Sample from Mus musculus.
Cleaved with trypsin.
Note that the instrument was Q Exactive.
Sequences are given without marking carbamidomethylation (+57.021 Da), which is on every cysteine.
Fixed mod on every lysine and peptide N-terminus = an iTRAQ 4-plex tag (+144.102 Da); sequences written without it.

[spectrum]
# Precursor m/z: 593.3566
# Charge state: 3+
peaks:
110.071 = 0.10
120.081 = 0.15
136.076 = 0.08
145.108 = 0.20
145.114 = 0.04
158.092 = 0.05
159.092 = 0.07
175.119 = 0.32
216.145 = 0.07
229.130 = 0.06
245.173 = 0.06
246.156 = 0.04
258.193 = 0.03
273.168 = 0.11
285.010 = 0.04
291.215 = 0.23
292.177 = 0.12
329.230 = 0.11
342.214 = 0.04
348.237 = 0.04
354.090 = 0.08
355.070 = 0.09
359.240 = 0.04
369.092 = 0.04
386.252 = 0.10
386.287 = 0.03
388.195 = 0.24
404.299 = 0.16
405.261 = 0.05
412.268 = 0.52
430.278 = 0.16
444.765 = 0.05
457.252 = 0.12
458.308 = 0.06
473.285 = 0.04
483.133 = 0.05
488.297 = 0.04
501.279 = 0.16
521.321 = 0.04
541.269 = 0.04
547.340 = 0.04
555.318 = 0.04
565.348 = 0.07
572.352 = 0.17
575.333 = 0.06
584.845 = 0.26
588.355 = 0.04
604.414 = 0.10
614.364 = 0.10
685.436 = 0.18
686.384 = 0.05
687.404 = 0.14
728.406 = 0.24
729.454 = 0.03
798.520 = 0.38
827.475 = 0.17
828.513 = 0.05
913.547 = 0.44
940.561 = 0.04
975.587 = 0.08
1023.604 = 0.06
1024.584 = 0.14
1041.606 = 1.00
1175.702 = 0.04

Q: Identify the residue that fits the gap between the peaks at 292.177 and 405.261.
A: The peaks are 113.084 apart, matching leucine or isoleucine (L/I) with residue mass 113.084.

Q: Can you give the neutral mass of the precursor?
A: The expression (m/z − 1.00728) × 3 evaluates to 1777.048 Da.

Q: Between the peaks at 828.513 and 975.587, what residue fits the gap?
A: Gap of 147.074 observed, consistent with residue mass 147.068 for phenylalanine (F).

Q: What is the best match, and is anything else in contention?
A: FIPTSIFVKPQGR
Conf.: 0.99
Other possibilities: none

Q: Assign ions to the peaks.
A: 175.12 [y1] | 145.11 [whole tag] | 120.08 [imm(F)] | 687.40 [y11^2+] | 457.25 [y4] | 292.18 [b1] | 975.59 [y7] | 229.13 [y4^2+] | 405.26 [b2] | 828.51 [y6] | 158.09 [y1-17] | 488.30 [y7^2+] | 1175.70 [y9] | 588.36 [y9^2+] | 729.45 [y5]

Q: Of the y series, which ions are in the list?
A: y1, y4, y5, y6, y7, y9 and y11.

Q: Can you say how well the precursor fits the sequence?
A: The calculated m/z is 593.3571, so the error is -0.8 ppm.